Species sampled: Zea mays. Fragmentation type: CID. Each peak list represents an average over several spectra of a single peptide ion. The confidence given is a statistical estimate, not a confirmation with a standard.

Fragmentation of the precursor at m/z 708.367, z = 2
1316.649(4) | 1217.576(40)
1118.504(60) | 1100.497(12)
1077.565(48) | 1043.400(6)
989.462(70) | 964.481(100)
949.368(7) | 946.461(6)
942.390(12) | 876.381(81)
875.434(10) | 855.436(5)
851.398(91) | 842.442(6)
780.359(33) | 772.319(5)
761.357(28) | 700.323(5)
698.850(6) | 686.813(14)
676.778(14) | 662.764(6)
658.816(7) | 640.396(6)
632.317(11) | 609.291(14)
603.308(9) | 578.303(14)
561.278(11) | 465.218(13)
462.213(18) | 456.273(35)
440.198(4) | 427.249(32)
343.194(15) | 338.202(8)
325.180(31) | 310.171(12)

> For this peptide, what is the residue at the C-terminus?
Lysine, i.e. K.

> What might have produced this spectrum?
VVVEIDEAVDAEK
Conf.: confident

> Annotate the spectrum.
y4 at 462.213, y5 at 561.278, y6 at 632.317, y7 at 761.357, y8 at 876.381, y9 at 989.462, y10 at 1118.504, y11 at 1217.576, y11++ at 609.291, y12 at 1316.649, y12++ at 658.816, b4 at 427.249, b8 at 855.436, y10-H2O at 1100.497

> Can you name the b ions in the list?
b4 and b8.

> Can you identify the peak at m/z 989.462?
m/z 989.462 is labelled y9, which refers to the last 9 residues (IDEAVDAEK), charge 1+.